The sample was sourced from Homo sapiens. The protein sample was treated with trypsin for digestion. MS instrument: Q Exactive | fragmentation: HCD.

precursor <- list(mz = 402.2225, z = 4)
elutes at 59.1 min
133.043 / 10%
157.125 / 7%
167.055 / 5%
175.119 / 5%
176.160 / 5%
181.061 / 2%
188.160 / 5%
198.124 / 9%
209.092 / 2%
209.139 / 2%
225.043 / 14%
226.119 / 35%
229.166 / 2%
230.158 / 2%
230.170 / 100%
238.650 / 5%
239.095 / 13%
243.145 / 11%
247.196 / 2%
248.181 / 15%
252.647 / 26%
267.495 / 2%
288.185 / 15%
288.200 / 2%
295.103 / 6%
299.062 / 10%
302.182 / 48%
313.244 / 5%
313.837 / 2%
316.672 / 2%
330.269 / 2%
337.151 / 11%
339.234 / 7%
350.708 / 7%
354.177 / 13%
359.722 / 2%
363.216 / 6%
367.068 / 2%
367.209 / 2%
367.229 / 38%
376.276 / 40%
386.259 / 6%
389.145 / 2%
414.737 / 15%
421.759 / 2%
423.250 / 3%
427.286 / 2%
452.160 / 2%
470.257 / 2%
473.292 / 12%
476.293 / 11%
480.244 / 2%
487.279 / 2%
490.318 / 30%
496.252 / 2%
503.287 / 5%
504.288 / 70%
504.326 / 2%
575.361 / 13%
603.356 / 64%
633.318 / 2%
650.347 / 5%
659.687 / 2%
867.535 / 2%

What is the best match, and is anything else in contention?
[TMT6plex]-HHVPQQC[Carbamidomethyl]NK[TMT6plex]
Confidence: 0.99
Competing matches: none in contention

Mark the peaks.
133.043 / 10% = immonium C(cam)
157.125 / 7% = n/a
167.055 / 5% = n/a
175.119 / 5% = n/a
176.160 / 5% = n/a
181.061 / 2% = n/a
188.160 / 5% = n/a
198.124 / 9% = int. PQ-28
209.092 / 2% = n/a
209.139 / 2% = n/a
225.043 / 14% = n/a
226.119 / 35% = int. PQ
229.166 / 2% = n/a
230.158 / 2% = n/a
230.170 / 100% = tag ion
238.650 / 5% = n/a
239.095 / 13% = n/a
243.145 / 11% = n/a
247.196 / 2% = n/a
248.181 / 15% = n/a
252.647 / 26% = b2(2+)
267.495 / 2% = n/a
288.185 / 15% = n/a
288.200 / 2% = n/a
295.103 / 6% = n/a
299.062 / 10% = n/a
302.182 / 48% = b3(2+)
313.244 / 5% = n/a
313.837 / 2% = n/a
316.672 / 2% = n/a
330.269 / 2% = n/a
337.151 / 11% = n/a
339.234 / 7% = a1
350.708 / 7% = b4(2+)
354.177 / 13% = int. PQQ
359.722 / 2% = n/a
363.216 / 6% = n/a
367.068 / 2% = n/a
367.209 / 2% = n/a
367.229 / 38% = b1
376.276 / 40% = y1
386.259 / 6% = n/a
389.145 / 2% = n/a
414.737 / 15% = b5(2+)
421.759 / 2% = n/a
423.250 / 3% = n/a
427.286 / 2% = n/a
452.160 / 2% = n/a
470.257 / 2% = b6-17(2+)
473.292 / 12% = y2-17
476.293 / 11% = a2
480.244 / 2% = n/a
487.279 / 2% = n/a
490.318 / 30% = y2
496.252 / 2% = n/a
503.287 / 5% = n/a
504.288 / 70% = b2
504.326 / 2% = n/a
575.361 / 13% = a3
603.356 / 64% = b3
633.318 / 2% = y3-17
650.347 / 5% = y3
659.687 / 2% = n/a
867.535 / 2% = n/a

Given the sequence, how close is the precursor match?
With a calculated m/z of 402.2226, the error comes to -0.1 ppm.